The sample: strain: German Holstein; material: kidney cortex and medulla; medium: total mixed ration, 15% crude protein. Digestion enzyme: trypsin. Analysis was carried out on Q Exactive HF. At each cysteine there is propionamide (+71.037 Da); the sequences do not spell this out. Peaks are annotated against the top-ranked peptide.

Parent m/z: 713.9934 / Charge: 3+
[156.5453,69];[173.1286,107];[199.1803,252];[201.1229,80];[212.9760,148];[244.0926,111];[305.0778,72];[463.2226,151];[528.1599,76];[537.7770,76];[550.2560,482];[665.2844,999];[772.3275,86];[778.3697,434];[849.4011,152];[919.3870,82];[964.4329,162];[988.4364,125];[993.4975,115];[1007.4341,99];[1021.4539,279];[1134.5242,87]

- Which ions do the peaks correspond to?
  y4 (463.2226), y5 +S (550.2560), y6 +D (665.2844), y7 +L (778.3697), y8 +A (849.4011), y9 +D (964.4329), y10 +G (1021.4539), y11 +L (1134.5242), b7 (772.3275), b8 +F (919.3870), b9-H2O (988.4364), a2 (199.1803), internal SL-CO (173.1286), internal SL (201.1229), internal GDA (244.0926)

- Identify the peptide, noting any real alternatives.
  {"LLEDGEDFSLGDALDSSNSR": "99%"}

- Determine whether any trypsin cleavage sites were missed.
  The peptide contains none.